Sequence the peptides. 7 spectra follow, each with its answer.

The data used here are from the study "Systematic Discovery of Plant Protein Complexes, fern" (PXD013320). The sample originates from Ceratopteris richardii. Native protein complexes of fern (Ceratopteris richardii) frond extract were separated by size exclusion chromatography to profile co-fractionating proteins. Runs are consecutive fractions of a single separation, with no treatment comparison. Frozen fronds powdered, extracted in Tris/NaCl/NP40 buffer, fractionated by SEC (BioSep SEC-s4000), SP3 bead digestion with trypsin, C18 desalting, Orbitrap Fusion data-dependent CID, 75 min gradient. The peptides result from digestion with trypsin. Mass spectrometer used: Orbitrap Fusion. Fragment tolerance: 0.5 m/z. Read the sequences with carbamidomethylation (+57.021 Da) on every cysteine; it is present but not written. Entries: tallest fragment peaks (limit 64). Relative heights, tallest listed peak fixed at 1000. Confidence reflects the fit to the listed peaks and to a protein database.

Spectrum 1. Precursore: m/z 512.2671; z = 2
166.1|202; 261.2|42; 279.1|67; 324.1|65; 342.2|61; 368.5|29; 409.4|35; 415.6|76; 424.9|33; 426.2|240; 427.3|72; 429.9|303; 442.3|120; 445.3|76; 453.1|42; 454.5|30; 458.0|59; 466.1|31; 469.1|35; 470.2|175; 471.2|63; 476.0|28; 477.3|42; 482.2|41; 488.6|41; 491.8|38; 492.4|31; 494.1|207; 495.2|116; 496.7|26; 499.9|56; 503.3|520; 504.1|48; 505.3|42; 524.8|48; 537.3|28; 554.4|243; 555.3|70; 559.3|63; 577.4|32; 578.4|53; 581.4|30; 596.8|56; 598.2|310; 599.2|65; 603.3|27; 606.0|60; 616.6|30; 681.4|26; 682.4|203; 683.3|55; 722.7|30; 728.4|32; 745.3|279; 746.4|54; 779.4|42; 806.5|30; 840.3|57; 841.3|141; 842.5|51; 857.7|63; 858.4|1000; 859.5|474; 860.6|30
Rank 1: ANGVQQFLF
Certainty: 99%
Formula: C48H70N12O13
Peak identities:
166.1|202 (y1); 261.2|42 (y2-18); 279.1|67 (y2); 324.1|65 (b4-18); 342.2|61 (b4); 368.5|29 (?); 409.4|35 (?); 415.6|76 (?); 424.9|33 (?); 426.2|240 (y3); 427.3|72 (y3 isotope); 429.9|303 (?); 442.3|120 (a5); 445.3|76 (?); 453.1|42 (b5-17); 454.5|30 (?); 458.0|59 (?); 466.1|31 (?); 469.1|35 (?); 470.2|175 (b5); 471.2|63 (b5 isotope); 476.0|28 (?); 477.3|42 (?); 482.2|41 (?); 488.6|41 (?); 491.8|38 (?); 492.4|31 (?); 494.1|207 (?); 495.2|116 (?); 496.7|26 (?); 499.9|56 (?); 503.3|520 (precursor-18^2+); 504.1|48 (?); 505.3|42 (?); 524.8|48 (?); 537.3|28 (y4-17); 554.4|243 (y4); 555.3|70 (y4 isotope); 559.3|63 (?); 577.4|32 (?); 578.4|53 (?); 581.4|30 (?); 596.8|56 (?); 598.2|310 (b6); 599.2|65 (b6 isotope); 603.3|27 (?); 606.0|60 (?); 616.6|30 (?); 681.4|26 (?); 682.4|203 (y5); 683.3|55 (y5 isotope); 722.7|30 (?); 728.4|32 (b7-17); 745.3|279 (b7); 746.4|54 (b7 isotope); 779.4|42 (?); 806.5|30 (?); 840.3|57 (?); 841.3|141 (b8-17); 842.5|51 (b8-17 isotope); 857.7|63 (?); 858.4|1000 (b8); 859.5|474 (b8 isotope); 860.6|30 (?)

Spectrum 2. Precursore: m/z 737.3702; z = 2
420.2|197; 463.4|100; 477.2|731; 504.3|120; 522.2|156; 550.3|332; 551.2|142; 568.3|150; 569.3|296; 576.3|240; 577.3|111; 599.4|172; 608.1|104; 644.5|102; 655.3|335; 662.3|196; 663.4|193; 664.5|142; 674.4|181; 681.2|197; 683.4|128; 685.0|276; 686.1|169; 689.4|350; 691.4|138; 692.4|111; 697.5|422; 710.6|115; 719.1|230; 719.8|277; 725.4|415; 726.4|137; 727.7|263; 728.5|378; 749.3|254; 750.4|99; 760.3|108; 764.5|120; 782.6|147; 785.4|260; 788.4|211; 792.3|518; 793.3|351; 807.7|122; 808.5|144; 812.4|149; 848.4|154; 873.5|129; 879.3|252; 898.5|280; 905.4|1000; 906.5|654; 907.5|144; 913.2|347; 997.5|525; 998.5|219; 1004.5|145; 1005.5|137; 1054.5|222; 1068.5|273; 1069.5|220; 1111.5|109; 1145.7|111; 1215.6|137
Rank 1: EGAFYITDLQSTK picked at isotope +1
Certainty: 99%
Formula: C66H101N15O23
Peak identities:
420.2|197 (?); 463.4|100 (y4); 477.2|731 (?); 504.3|120 (?); 522.2|156 (?); 550.3|332 (b5-18); 551.2|142 (b5-18 isotope); 568.3|150 (b5); 569.3|296 (?); 576.3|240 (y5); 577.3|111 (y5 isotope); 599.4|172 (?); 608.1|104 (?); 644.5|102 (?); 655.3|335 (?); 662.3|196 (?); 663.4|193 (?); 664.5|142 (?); 674.4|181 (?); 681.2|197 (b6); 683.4|128 (?); 685.0|276 (?); 686.1|169 (?); 689.4|350 (?); 691.4|138 (y6); 692.4|111 (?); 697.5|422 (?); 710.6|115 (?); 719.1|230 (?); 719.8|277 (?); 725.4|415 (?); 726.4|137 (?); 727.7|263 (precursor-18^2+); 728.5|378 (?); 749.3|254 (?); 750.4|99 (?); 760.3|108 (?); 764.5|120 (?); 782.6|147 (?); 785.4|260 (?); 788.4|211 (?); 792.3|518 (y7); 793.3|351 (?); 807.7|122 (?); 808.5|144 (?); 812.4|149 (?); 848.4|154 (?); 873.5|129 (?); 879.3|252 (b8-18); 898.5|280 (?); 905.4|1000 (y8); 906.5|654 (y8 isotope); 907.5|144 (?); 913.2|347 (?); 997.5|525 (?); 998.5|219 (?); 1004.5|145 (?); 1005.5|137 (?); 1054.5|222 (?); 1068.5|273 (y9); 1069.5|220 (y9 isotope); 1111.5|109 (?); 1145.7|111 (?); 1215.6|137 (y10)

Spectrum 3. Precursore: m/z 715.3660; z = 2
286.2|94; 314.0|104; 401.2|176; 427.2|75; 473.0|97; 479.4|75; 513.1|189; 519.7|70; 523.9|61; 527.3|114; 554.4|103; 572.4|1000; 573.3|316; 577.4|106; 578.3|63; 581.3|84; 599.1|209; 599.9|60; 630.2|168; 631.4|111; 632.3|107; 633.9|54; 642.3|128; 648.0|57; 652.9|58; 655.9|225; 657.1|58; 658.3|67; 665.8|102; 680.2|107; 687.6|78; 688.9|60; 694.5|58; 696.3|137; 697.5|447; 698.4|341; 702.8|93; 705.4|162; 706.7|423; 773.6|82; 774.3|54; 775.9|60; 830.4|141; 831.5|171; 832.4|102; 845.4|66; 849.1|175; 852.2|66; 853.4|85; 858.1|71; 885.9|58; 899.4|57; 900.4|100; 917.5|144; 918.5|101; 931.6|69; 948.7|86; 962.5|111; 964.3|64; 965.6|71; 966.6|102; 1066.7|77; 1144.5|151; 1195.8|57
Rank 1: LGDPESGPVLTESK picked at isotope +1
Certainty: 99%
Formula: C61H101N15O24
Peak identities:
286.2|94 (b3); 314.0|104 (?); 401.2|176 (?); 427.2|75 (?); 473.0|97 (?); 479.4|75 (?); 513.1|189 (?); 519.7|70 (?); 523.9|61 (y10^2+); 527.3|114 (?); 554.4|103 (?); 572.4|1000 (y11^2+); 573.3|316 (?); 577.4|106 (y5); 578.3|63 (?); 581.3|84 (b6-18); 599.1|209 (b6); 599.9|60 (?); 630.2|168 (?); 631.4|111 (?); 632.3|107 (?); 633.9|54 (?); 642.3|128 (?); 648.0|57 (?); 652.9|58 (?); 655.9|225 (?); 657.1|58 (?); 658.3|67 (?); 665.8|102 (?); 680.2|107 (?); 687.6|78 (?); 688.9|60 (?); 694.5|58 (?); 696.3|137 (?); 697.5|447 (?); 698.4|341 (?); 702.8|93 (?); 705.4|162 (?); 706.7|423 (precursor-17^2+); 773.6|82 (y7); 774.3|54 (?); 775.9|60 (?); 830.4|141 (y8); 831.5|171 (?); 832.4|102 (?); 845.4|66 (?); 849.1|175 (?); 852.2|66 (b9); 853.4|85 (?); 858.1|71 (?); 885.9|58 (?); 899.4|57 (y9-18); 900.4|100 (y9-17); 917.5|144 (y9); 918.5|101 (y9 isotope); 931.6|69 (?); 948.7|86 (?); 962.5|111 (?); 964.3|64 (?); 965.6|71 (b10); 966.6|102 (?); 1066.7|77 (b11); 1144.5|151 (?); 1195.8|57 (b12)

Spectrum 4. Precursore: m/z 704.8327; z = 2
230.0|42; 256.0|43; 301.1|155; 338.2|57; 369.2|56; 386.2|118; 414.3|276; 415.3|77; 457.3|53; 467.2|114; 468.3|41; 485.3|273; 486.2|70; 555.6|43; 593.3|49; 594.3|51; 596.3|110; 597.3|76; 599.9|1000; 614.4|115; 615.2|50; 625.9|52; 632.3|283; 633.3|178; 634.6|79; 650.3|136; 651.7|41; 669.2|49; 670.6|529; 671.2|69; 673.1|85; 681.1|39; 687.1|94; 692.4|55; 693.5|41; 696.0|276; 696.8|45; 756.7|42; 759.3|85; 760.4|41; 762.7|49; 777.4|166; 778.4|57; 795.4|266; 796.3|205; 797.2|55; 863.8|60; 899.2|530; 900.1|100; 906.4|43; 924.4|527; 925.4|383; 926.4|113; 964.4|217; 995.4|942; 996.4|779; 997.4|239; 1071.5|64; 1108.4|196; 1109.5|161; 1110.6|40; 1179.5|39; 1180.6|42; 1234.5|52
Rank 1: TGAAIAEYFM[+15.9949]YR
Certainty: 99%
Formula: C64H93N15O19S
Peak identities:
230.0|42 (b3); 256.0|43 (?); 301.1|155 (b4); 338.2|57 (y2); 369.2|56 (?); 386.2|118 (a5); 414.3|276 (b5); 415.3|77 (b5 isotope); 457.3|53 (a6); 467.2|114 (b6-18 or y3-18); 468.3|41 (?); 485.3|273 (b6 or y3); 486.2|70 (?); 555.6|43 (?); 593.3|49 (?); 594.3|51 (?); 596.3|110 (b7-18); 597.3|76 (?); 599.9|1000 (?); 614.4|115 (b7); 615.2|50 (?); 625.9|52 (y10^2+); 632.3|283 (y4); 633.3|178 (?); 634.6|79 (?); 650.3|136 (?); 651.7|41 (?); 669.2|49 (?); 670.6|529 (?); 671.2|69 (?); 673.1|85 (?); 681.1|39 (?); 687.1|94 (?); 692.4|55 (?); 693.5|41 (?); 696.0|276 (precursor-18^2+); 696.8|45 (?); 756.7|42 (?); 759.3|85 (b8-18); 760.4|41 (b8-18 isotope); 762.7|49 (?); 777.4|166 (b8 or y5-18); 778.4|57 (?); 795.4|266 (y5); 796.3|205 (?); 797.2|55 (?); 863.8|60 (?); 899.2|530 (?); 900.1|100 (?); 906.4|43 (?); 924.4|527 (y6); 925.4|383 (y6 isotope); 926.4|113 (?); 964.4|217 (?); 995.4|942 (y7); 996.4|779 (?); 997.4|239 (?); 1071.5|64 (b10); 1108.4|196 (y8); 1109.5|161 (y8 isotope); 1110.6|40 (?); 1179.5|39 (y9); 1180.6|42 (?); 1234.5|52 (b11)

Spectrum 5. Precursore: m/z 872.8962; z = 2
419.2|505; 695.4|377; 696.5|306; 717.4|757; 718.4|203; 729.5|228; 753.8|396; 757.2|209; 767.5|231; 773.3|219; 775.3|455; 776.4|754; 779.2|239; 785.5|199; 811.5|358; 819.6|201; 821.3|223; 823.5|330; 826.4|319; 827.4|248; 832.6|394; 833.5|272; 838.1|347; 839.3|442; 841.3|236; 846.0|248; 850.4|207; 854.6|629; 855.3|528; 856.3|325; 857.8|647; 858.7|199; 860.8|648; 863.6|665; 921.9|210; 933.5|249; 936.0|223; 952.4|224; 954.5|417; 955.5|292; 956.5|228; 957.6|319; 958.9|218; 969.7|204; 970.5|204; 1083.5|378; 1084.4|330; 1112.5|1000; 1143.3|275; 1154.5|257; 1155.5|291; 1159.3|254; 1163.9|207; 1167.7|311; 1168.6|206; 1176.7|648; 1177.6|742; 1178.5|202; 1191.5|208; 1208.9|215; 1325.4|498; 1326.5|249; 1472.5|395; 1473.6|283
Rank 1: VSCNEAEGAMYLFPR picked at isotope +1
Certainty: 90%
Formula: C75H114N20O24S2
Peak identities:
419.2|505 (y3); 695.4|377 (y5); 696.5|306 (?); 717.4|757 (?); 718.4|203 (?); 729.5|228 (?); 753.8|396 (?); 757.2|209 (?); 767.5|231 (?); 773.3|219 (b7-17); 775.3|455 (?); 776.4|754 (?); 779.2|239 (?); 785.5|199 (?); 811.5|358 (?); 819.6|201 (?); 821.3|223 (?); 823.5|330 (?); 826.4|319 (y6); 827.4|248 (?); 832.6|394 (?); 833.5|272 (?); 838.1|347 (?); 839.3|442 (?); 841.3|236 (?); 846.0|248 (?); 850.4|207 (?); 854.6|629 (?); 855.3|528 (?); 856.3|325 (?); 857.8|647 (?); 858.7|199 (?); 860.8|648 (?); 863.6|665 (precursor-18^2+); 921.9|210 (?); 933.5|249 (?); 936.0|223 (?); 952.4|224 (?); 954.5|417 (y8); 955.5|292 (y8 isotope); 956.5|228 (?); 957.6|319 (?); 958.9|218 (?); 969.7|204 (?); 970.5|204 (?); 1083.5|378 (y9); 1084.4|330 (y9 isotope); 1112.5|1000 (?); 1143.3|275 (?); 1154.5|257 (y10); 1155.5|291 (?); 1159.3|254 (?); 1163.9|207 (?); 1167.7|311 (?); 1168.6|206 (?); 1176.7|648 (?); 1177.6|742 (?); 1178.5|202 (?); 1191.5|208 (?); 1208.9|215 (?); 1325.4|498 (?); 1326.5|249 (?); 1472.5|395 (b13); 1473.6|283 (b13 isotope)

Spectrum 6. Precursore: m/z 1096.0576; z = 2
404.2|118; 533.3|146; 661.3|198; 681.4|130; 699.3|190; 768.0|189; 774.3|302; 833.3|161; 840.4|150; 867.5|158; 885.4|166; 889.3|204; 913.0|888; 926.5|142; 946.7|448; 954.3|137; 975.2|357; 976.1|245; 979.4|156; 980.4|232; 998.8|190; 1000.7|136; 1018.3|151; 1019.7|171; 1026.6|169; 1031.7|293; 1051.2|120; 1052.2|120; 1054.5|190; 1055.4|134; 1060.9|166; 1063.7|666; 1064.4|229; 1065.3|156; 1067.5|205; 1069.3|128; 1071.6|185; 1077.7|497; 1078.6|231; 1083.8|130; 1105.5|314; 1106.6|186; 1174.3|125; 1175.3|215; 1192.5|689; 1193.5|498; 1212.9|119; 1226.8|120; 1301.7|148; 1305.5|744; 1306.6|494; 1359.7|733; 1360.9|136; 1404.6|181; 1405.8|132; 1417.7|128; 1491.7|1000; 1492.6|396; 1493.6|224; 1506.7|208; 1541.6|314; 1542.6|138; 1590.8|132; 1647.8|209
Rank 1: GALGPFGVSVLSSEDLQEQTR picked at isotope +1
Certainty: 99%
Formula: C94H152N26O34
Peak identities:
404.2|118 (y3); 533.3|146 (y4); 661.3|198 (y5); 681.4|130 (b8-18); 699.3|190 (b8); 768.0|189 (?); 774.3|302 (y6); 833.3|161 (?); 840.4|150 (?); 867.5|158 (b10-18); 885.4|166 (b10); 889.3|204 (y7); 913.0|888 (?); 926.5|142 (?); 946.7|448 (y17^2+); 954.3|137 (?); 975.2|357 (y18^2+); 976.1|245 (?); 979.4|156 (?); 980.4|232 (b11-18); 998.8|190 (?); 1000.7|136 (?); 1018.3|151 (y8); 1019.7|171 (?); 1026.6|169 (?); 1031.7|293 (y19^2+); 1051.2|120 (?); 1052.2|120 (?); 1054.5|190 (?); 1055.4|134 (?); 1060.9|166 (?); 1063.7|666 (?); 1064.4|229 (?); 1065.3|156 (?); 1067.5|205 (b12-18); 1069.3|128 (?); 1071.6|185 (?); 1077.7|497 (?); 1078.6|231 (?); 1083.8|130 (?); 1105.5|314 (y9); 1106.6|186 (y9 isotope); 1174.3|125 (?); 1175.3|215 (?); 1192.5|689 (y10); 1193.5|498 (y10 isotope); 1212.9|119 (?); 1226.8|120 (?); 1301.7|148 (b14); 1305.5|744 (y11); 1306.6|494 (y11 isotope); 1359.7|733 (?); 1360.9|136 (?); 1404.6|181 (y12); 1405.8|132 (y12 isotope); 1417.7|128 (?); 1491.7|1000 (y13); 1492.6|396 (y13 isotope); 1493.6|224 (?); 1506.7|208 (?); 1541.6|314 (?); 1542.6|138 (?); 1590.8|132 (y14); 1647.8|209 (y15)

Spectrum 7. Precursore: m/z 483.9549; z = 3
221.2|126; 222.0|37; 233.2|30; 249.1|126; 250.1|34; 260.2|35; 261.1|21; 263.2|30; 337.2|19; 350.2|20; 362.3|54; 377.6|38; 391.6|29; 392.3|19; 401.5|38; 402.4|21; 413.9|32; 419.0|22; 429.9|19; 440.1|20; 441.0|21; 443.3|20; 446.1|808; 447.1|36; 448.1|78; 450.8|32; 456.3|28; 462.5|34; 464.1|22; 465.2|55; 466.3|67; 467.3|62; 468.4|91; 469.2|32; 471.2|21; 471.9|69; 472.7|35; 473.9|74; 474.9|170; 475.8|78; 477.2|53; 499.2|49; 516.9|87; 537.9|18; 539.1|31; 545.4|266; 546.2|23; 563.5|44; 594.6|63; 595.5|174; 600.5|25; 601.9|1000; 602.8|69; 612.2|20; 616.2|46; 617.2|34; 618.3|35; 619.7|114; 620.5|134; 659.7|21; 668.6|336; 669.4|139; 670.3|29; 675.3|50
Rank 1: IPLGTTIHNIELK picked at isotope +1
Certainty: 98%
Formula: C66H113N17O19
Peak identities:
221.2|126 (?); 222.0|37 (?); 233.2|30 (?); 249.1|126 (?); 250.1|34 (?); 260.2|35 (y2); 261.1|21 (?); 263.2|30 (?); 337.2|19 (?); 350.2|20 (?); 362.3|54 (?); 377.6|38 (?); 391.6|29 (?); 392.3|19 (?); 401.5|38 (?); 402.4|21 (?); 413.9|32 (?); 419.0|22 (?); 429.9|19 (?); 440.1|20 (?); 441.0|21 (?); 443.3|20 (?); 446.1|808 (y12^3+); 447.1|36 (?); 448.1|78 (?); 450.8|32 (?); 456.3|28 (?); 462.5|34 (?); 464.1|22 (?); 465.2|55 (?); 466.3|67 (?); 467.3|62 (?); 468.4|91 (?); 469.2|32 (?); 471.2|21 (?); 471.9|69 (?); 472.7|35 (?); 473.9|74 (?); 474.9|170 (?); 475.8|78 (?); 477.2|53 (?); 499.2|49 (?); 516.9|87 (?); 537.9|18 (?); 539.1|31 (?); 545.4|266 (?); 546.2|23 (?); 563.5|44 (?); 594.6|63 (?); 595.5|174 (b11^2+); 600.5|25 (?); 601.9|1000 (?); 602.8|69 (?); 612.2|20 (?); 616.2|46 (?); 617.2|34 (?); 618.3|35 (?); 619.7|114 (y11^2+); 620.5|134 (?); 659.7|21 (?); 668.6|336 (y12^2+); 669.4|139 (?); 670.3|29 (?); 675.3|50 (?)